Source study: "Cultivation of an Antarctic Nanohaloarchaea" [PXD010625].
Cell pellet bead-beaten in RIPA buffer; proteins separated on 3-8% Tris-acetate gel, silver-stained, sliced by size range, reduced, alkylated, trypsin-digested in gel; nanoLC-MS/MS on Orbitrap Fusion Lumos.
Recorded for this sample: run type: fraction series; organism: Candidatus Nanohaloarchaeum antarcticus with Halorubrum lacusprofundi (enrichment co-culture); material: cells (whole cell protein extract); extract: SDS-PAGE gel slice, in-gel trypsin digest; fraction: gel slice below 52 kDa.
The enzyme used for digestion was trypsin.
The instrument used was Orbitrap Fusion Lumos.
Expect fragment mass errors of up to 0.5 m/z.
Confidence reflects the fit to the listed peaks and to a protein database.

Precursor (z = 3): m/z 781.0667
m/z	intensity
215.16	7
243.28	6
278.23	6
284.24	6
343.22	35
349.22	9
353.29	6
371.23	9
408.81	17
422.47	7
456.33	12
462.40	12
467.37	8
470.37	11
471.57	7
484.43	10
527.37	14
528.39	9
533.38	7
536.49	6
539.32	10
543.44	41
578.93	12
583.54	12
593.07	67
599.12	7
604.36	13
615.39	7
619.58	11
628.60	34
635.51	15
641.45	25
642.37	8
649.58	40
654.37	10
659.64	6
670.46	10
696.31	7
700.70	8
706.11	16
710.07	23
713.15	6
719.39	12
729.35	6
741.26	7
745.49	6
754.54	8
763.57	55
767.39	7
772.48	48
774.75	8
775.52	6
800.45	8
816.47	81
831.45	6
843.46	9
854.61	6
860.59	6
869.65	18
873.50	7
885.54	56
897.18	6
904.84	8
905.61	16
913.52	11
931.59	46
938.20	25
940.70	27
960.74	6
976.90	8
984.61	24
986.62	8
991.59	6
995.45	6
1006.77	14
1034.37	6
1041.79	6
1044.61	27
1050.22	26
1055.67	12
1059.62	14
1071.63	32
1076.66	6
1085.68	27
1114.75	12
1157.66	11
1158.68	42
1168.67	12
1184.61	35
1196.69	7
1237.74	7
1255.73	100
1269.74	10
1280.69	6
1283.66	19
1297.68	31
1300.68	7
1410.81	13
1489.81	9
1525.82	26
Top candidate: LESHGERFEVLIDPDAALAMK
Confidence: confident
Formula: C103H165N27O33S
Mass error: -0.0 ppm
Share of listed intensity explained: 46%
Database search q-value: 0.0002
Order not fixed by the main ion series: G5-E9, M20-K21
Marked peaks: 215.16 = a2, 243.28 = b2, 278.23 = y2, 349.22 = y3, 408.81 = y8(2+), 462.40 = y4, 467.37 = b4, 533.38 = y5, 543.44 = b9(2+), 593.07 = b10(2+), 604.36 = y6, 649.58 = b11(2+), 700.70 = y19(3+), 706.11 = b12(2+), 719.39 = y7, 754.54 = b13-H2O(2+), 763.57 = b13(2+), 816.47 = y8, 860.59 = b15-H2O(2+), 869.65 = b15(2+), 913.52 = y9-H2O, 931.59 = y9, 938.20 = y17(2+), 940.70 = b17(2+), 1006.77 = y18(2+), 1044.61 = y10, 1050.22 = y19(2+), 1085.68 = b9, 1114.75 = y20(2+), 1157.66 = y11, 1184.61 = b10, 1280.69 = b11-NH3, 1297.68 = b11, 1410.81 = b12, 1525.82 = b13